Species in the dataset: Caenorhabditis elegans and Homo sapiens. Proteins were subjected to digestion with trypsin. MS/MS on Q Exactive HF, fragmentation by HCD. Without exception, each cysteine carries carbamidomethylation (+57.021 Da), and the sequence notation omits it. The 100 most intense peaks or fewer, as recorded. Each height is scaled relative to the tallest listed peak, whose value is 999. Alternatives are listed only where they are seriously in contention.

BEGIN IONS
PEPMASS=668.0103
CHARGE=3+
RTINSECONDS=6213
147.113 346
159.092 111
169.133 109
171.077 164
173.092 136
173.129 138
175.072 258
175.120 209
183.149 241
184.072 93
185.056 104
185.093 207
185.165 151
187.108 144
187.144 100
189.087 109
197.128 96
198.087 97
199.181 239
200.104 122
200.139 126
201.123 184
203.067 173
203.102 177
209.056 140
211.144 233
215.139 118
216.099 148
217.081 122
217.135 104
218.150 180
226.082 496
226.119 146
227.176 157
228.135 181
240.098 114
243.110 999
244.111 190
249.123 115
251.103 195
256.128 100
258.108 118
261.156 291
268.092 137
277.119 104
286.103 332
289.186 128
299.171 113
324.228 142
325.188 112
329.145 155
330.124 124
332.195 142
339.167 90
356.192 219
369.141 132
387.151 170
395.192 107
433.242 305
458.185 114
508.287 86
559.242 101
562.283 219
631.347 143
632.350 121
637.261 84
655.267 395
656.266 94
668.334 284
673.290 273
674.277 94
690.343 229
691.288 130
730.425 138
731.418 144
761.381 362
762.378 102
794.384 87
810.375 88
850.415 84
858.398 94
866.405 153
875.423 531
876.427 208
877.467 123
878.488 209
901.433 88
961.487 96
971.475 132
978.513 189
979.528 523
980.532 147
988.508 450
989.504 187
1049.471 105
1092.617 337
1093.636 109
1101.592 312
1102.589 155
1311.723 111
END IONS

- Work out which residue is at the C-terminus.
  Lysine (K).

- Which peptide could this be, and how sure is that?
  DSTTATNPLLLNAQETANK (near certain, 99%)

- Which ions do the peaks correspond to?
  y8 875.42
y9 988.51
y7 761.38
y1 147.11
b3-H2O 286.10
y10 1101.59
y4 433.24
y2 261.16
a2 175.07
y6 690.34
y5 562.28
y8 M+1 876.43
y9 M+1 989.50
b2 203.07
b4-H2O 387.15
y10 M+1 1102.59
int AQE 329.15
y3 332.20
int PLL 324.23
y9-NH3 971.48
b7 691.29
b5-H2O 458.19
int LNA 299.17
int NPL 325.19
y12 1311.72
b2-H2O 185.06
y7 M+1 762.38
b6-H2O 559.24
y8-NH3 858.40
b9 901.43

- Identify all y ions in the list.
  y1, y2, y3, y4, y5, y6, y7, y8, y9, y10 and y12.